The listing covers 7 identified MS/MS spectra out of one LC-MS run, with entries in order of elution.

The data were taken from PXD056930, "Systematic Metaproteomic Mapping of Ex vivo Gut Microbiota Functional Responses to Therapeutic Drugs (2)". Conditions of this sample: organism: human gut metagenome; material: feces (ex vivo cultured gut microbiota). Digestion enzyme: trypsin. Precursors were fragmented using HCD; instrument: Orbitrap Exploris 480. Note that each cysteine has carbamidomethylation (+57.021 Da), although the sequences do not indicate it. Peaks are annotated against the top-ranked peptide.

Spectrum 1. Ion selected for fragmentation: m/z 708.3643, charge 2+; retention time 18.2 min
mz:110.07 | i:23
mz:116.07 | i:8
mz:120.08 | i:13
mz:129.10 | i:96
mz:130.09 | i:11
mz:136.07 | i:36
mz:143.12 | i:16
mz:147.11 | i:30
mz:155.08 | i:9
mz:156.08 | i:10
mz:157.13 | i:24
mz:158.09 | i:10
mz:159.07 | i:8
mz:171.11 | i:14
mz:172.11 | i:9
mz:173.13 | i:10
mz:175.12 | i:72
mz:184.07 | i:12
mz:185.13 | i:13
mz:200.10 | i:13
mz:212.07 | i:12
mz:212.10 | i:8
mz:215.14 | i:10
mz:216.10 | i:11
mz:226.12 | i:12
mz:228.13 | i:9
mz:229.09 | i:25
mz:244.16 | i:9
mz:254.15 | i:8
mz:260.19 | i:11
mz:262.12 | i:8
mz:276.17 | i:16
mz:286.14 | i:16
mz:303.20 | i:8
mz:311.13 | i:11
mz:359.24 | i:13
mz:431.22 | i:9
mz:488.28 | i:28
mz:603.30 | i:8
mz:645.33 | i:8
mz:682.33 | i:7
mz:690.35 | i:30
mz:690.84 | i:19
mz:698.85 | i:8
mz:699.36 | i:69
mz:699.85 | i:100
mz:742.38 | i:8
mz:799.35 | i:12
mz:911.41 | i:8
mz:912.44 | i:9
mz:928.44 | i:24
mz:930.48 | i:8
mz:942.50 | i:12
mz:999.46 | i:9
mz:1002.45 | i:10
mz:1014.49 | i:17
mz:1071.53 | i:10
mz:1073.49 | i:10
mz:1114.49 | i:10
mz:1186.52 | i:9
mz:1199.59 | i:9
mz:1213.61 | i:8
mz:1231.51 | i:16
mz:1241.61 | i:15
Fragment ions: {"y1": 175.12, "y3": 359.24, "y4": 488.28, "y5": 603.30, "b2": 200.10, "b8": 928.44, "b11": 1241.61, "y1-NH3": 158.09, "y6-NH3": 742.38, "y8-NH3": 942.50, "y9-NH3": 1071.53, "y10-NH3": 1199.59, "b3-NH3": 311.13, "b8-NH3": 911.41, "a2": 172.11, "a11": 1213.61, "precursor-H2O++": 699.36, "precursor-NH3++": 699.85}
Sequence: QAQESIRDEALR, 0.90
Precursor mass error: -1.7 ppm | Explained intensity: 38% | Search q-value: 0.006

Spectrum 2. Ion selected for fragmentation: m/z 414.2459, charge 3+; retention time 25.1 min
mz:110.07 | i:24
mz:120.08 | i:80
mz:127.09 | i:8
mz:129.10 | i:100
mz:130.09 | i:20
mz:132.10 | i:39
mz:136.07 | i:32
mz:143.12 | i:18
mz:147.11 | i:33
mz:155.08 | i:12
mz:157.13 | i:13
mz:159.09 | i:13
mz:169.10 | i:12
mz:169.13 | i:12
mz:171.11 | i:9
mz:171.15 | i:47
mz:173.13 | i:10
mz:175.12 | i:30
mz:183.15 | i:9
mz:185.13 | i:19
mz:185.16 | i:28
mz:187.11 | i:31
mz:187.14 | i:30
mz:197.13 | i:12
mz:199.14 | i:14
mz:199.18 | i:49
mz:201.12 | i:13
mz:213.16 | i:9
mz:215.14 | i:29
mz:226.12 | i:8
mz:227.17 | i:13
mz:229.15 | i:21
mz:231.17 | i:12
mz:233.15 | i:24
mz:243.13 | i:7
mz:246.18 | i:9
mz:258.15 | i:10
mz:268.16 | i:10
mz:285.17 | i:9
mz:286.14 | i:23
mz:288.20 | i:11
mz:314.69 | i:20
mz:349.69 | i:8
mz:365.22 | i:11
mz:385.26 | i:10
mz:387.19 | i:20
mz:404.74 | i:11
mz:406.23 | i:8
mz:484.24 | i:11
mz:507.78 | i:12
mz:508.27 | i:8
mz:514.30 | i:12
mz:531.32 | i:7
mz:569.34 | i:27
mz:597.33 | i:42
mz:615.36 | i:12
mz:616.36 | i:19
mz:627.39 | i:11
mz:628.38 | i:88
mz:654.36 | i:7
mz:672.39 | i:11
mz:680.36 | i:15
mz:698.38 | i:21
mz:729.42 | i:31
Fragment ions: {"y1": 175.12, "y4": 531.32, "y5": 628.38, "y5++": 314.69, "y6": 729.42, "y6++": 365.22, "y9++": 507.78, "b2": 227.17, "y3-NH3": 385.26, "y4-NH3": 514.30, "a2": 199.18, "int. LGD": 286.14}
Sequence: ILGDITPEKVR, 0.99
Precursor mass error: -2.3 ppm | Explained intensity: 23% | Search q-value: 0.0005

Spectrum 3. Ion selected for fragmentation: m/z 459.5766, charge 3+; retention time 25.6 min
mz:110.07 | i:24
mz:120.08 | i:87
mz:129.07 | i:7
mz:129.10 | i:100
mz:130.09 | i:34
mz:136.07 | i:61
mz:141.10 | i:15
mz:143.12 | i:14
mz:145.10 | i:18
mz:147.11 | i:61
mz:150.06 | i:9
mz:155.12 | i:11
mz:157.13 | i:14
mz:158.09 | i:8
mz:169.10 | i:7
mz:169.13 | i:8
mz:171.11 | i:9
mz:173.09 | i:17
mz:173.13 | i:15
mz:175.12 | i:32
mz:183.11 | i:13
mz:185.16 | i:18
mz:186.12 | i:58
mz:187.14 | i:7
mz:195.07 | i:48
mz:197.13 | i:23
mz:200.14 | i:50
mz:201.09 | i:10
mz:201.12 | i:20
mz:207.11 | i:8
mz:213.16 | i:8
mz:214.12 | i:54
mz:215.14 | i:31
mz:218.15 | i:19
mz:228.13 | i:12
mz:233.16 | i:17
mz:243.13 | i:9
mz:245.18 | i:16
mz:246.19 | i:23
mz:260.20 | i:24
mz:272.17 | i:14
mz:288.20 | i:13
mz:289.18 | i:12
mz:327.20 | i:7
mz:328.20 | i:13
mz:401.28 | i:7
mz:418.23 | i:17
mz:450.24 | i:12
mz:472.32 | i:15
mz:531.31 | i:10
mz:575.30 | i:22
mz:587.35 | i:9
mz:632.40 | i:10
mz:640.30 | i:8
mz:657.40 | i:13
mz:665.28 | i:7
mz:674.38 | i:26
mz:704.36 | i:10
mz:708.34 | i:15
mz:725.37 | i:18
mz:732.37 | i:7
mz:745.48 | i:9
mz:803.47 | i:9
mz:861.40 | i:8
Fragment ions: {"y1": 147.11, "y2": 218.15, "y3": 289.18, "y3++": 145.10, "y4": 418.23, "y5": 531.31, "y10++": 575.30, "b2": 228.13, "y1-H2O": 129.10, "y1-NH3": 130.09, "y2-NH3": 201.12, "a2": 200.14, "immonium F": 120.08}
Sequence: NIERGEFLEAAK, 0.99
Precursor mass error: -1.2 ppm | Explained intensity: 35% | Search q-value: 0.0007

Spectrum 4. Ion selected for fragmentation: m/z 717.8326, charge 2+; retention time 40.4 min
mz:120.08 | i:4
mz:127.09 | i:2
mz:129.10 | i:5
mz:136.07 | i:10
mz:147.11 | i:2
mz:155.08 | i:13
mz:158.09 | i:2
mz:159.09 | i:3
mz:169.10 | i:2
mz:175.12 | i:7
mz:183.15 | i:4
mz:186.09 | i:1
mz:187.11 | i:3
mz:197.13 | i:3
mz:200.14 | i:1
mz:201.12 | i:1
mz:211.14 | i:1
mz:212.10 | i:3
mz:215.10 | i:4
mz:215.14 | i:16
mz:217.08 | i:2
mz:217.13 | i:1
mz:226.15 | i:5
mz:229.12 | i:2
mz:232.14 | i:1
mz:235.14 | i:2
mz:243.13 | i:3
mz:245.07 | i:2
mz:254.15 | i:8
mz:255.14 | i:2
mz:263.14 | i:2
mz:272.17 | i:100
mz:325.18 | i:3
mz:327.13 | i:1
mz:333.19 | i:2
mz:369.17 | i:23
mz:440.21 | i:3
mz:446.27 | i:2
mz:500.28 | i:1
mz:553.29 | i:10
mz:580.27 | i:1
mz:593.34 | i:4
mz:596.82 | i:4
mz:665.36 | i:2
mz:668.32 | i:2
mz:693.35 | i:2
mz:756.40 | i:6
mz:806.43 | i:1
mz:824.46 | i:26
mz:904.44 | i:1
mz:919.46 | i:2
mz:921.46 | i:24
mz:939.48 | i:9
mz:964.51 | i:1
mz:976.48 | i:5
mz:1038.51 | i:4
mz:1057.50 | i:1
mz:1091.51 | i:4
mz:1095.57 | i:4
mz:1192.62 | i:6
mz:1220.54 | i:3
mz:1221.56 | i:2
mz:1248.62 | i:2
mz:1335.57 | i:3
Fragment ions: {"y1": 175.12, "y2": 232.14, "y3": 333.19, "y4": 446.27, "y7": 919.46, "y8": 976.48, "y9": 1091.51, "y10": 1220.54, "y11": 1335.57, "b2": 215.10, "y1-NH3": 158.09, "a2": 187.11, "immonium F": 120.08, "immonium Y": 136.07}
Sequence: VDEDGFYYITGR, 0.90
Precursor mass error: +3.0 ppm | Explained intensity: 14% | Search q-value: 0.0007

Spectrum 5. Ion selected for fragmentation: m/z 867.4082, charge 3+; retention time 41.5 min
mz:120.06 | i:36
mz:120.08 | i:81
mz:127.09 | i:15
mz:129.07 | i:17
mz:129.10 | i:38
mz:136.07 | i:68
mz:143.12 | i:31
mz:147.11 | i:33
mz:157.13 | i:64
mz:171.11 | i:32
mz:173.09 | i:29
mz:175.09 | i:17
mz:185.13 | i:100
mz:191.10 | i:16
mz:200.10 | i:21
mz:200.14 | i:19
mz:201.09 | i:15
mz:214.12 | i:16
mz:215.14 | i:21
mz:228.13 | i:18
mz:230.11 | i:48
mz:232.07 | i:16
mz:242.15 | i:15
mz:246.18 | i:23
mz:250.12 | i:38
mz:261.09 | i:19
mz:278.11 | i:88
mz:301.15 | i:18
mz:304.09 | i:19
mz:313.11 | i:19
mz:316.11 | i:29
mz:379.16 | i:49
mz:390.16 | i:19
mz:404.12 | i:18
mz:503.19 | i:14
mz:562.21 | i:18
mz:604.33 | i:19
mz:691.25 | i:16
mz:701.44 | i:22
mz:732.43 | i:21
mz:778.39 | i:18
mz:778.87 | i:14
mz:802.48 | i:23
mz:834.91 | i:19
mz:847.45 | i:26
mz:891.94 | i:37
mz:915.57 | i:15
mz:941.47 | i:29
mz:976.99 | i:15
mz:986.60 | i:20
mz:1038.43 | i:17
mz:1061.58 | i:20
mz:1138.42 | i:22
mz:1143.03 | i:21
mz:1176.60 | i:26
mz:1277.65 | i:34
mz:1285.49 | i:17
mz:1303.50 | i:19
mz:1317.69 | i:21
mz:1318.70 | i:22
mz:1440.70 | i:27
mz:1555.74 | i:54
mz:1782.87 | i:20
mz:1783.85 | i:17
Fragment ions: {"y1": 147.11, "y2": 246.18, "y6": 604.33, "y7": 732.43, "y8": 847.45, "y10": 1061.58, "y11": 1176.60, "y12": 1277.65, "y13": 1440.70, "y14": 1555.74, "y15++": 834.91, "y16": 1782.87, "y16++": 891.94, "y17++": 941.47, "y18++": 976.99, "y21++": 1143.03, "b2": 185.13, "y1-H2O": 129.10, "a2": 157.13, "int. ATG": 230.11, "int. MGD": 304.09, "int. GDCA": 404.12, "immonium Y": 136.07}
Sequence: IAMGDCAVNIDYTDTIDKATGEVK, 0.99
Precursor mass error: -4.5 ppm | Explained intensity: 44% | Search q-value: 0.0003

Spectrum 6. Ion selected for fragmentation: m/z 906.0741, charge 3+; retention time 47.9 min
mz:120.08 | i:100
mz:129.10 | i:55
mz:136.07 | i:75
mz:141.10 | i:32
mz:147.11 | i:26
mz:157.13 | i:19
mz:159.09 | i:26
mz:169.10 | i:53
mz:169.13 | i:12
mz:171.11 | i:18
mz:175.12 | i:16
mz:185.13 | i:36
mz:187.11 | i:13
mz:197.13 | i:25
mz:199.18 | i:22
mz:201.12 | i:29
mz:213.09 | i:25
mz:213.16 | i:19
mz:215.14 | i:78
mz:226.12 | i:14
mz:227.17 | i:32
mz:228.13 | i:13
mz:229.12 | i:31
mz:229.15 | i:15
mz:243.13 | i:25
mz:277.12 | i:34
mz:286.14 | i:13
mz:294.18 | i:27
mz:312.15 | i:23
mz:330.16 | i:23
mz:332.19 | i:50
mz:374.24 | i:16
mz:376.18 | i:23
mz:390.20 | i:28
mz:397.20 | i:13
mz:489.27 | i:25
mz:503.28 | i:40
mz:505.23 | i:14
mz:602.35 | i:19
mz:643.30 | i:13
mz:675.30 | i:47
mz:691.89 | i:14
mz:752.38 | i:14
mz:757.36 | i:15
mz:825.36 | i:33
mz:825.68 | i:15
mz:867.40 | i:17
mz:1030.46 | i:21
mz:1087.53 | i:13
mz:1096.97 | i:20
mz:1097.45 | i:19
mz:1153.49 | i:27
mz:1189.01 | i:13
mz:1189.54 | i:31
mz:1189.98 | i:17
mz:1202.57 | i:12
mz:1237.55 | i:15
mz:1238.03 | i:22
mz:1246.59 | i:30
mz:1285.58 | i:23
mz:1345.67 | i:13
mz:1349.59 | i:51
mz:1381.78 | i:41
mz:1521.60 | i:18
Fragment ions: {"y1": 147.11, "y2": 294.18, "y6": 752.38, "y7": 867.40, "y8": 1030.46, "y12": 1521.60, "y18++": 1096.97, "y19++": 1153.49, "y20++": 1189.01, "y21++": 1237.55, "y21+++": 825.36, "b2": 243.13, "y1-H2O": 129.10, "y22-NH3++": 1285.58, "a2": 215.14, "int. DTL-H2O": 312.15, "int. DTL": 330.16, "int. PALD": 397.20, "int. LDEF": 505.23, "immonium F": 120.08, "immonium Y": 136.07}
Sequence: ELPALDDELAKDCSEYDTLDEFK, 0.99
Precursor mass error: -3.8 ppm | Explained intensity: 39% | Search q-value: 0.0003

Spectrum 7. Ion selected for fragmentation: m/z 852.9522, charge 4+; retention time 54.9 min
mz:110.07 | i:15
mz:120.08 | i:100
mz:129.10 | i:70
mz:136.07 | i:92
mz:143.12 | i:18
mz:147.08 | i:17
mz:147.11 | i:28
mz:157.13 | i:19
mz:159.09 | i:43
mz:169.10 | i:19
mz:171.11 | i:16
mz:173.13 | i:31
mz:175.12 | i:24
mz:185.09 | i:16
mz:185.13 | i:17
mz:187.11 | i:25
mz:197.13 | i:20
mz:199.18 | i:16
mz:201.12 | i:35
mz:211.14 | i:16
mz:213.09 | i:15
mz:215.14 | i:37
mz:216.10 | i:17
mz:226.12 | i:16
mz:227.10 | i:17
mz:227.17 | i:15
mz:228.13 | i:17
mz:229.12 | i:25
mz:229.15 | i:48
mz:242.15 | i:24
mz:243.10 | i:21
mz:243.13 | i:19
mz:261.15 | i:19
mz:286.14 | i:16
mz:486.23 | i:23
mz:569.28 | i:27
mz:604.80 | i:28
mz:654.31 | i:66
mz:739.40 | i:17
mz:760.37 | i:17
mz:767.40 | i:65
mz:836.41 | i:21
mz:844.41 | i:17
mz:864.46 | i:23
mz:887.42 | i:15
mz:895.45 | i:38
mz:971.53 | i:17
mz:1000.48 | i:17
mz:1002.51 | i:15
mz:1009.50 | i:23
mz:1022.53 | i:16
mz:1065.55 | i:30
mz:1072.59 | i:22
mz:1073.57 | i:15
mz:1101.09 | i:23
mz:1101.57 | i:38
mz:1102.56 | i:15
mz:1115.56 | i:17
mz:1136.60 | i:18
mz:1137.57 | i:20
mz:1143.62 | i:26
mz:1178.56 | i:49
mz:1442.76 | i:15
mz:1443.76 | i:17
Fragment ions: {"y1": 147.11, "y2": 261.15, "y6": 760.37, "y9": 1072.59, "y10": 1143.62, "y13": 1442.76, "y16++": 864.46, "y18++": 971.53, "y20++": 1065.55, "y21++": 1101.09, "y22++": 1136.60, "b4": 486.23, "b6": 654.31, "b7": 767.40, "b8": 895.45, "b9": 1009.50, "b10": 1137.57, "b10++": 569.28, "b11++": 604.80, "y1-H2O": 129.10, "a7": 739.40, "int. LGD": 286.14, "y13 13C": 1443.76}
Sequence: REEAPAIQNQAASTTLGDIDALAALKEQLENK, 0.90
Precursor mass error: +7.8 ppm | Explained intensity: 38% | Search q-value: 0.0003